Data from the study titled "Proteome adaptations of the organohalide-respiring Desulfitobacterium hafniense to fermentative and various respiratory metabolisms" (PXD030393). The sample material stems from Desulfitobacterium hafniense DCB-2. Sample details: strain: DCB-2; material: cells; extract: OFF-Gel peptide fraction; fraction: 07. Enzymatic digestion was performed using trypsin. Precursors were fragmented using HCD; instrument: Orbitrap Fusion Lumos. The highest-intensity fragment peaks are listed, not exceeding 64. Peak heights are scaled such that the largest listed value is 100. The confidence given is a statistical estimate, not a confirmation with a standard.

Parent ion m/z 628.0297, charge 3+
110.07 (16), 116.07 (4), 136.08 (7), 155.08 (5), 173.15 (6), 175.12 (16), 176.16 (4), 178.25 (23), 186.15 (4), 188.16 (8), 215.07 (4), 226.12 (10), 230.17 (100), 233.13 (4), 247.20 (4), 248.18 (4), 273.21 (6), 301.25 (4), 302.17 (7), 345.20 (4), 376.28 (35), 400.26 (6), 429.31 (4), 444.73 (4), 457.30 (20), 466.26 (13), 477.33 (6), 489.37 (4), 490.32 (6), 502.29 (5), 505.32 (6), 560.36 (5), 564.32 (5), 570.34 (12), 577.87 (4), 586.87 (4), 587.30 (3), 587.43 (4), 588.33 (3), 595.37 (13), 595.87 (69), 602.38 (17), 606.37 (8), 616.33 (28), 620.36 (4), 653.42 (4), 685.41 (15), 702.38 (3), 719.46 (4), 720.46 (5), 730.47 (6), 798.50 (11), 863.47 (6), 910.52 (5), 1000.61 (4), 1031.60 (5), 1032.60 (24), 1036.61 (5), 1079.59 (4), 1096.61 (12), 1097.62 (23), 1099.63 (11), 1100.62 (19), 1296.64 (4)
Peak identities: none
Matches: no confident match